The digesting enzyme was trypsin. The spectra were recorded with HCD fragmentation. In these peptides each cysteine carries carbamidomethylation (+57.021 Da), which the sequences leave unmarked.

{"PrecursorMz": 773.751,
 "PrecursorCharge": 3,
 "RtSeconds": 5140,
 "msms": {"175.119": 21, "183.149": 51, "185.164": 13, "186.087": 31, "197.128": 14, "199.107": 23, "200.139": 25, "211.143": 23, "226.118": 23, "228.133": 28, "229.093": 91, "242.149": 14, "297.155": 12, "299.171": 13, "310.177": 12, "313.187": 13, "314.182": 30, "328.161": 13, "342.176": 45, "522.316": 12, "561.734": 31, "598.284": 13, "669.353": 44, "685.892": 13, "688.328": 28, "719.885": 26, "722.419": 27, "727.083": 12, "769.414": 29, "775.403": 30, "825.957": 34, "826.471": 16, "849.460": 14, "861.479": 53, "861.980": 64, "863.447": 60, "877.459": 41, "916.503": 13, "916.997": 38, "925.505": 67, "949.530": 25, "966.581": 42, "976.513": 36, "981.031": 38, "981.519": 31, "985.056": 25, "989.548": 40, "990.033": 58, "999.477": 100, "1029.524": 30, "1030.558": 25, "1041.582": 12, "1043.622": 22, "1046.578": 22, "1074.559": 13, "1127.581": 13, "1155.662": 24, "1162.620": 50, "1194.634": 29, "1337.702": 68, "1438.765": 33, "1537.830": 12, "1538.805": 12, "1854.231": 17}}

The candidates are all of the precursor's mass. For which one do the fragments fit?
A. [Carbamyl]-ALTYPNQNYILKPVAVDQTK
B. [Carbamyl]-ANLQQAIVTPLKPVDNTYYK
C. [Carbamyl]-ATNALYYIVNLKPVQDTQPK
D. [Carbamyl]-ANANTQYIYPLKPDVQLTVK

Pick B, [Carbamyl]-ANLQQAIVTPLKPVDNTYYK. Matches (b and y ions) = 2 for A, 17 for B, 0 for C and 1 for D.

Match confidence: 99%
Identified fragments: 310.177 is y2, 688.328 is y5, 999.477 is y8, 1127.581 is y9, 1337.702 is y11, 669.353 is y11++, 1438.765 is y12, 719.885 is y12++, 1537.830 is y13, 769.414 is y13++, 825.957 is y14++, 861.479 is y15++, 925.505 is y16++, 989.548 is y17++, 229.093 is b2, 342.176 is b3, 598.284 is b5, 916.503 is y16-H2O++, 916.997 is y16-NH3++, 981.031 is y17-NH3++, 314.182 is a3, 183.149 is int PL-CO, 197.128 is int PV, 199.107 is int TP, 200.139 is int NL-CO, 211.143 is int PL, 228.133 is int NL, 242.149 is int LQ, 313.187 is int QAI, 328.161 is int QQA, 861.980 is y15++ isotope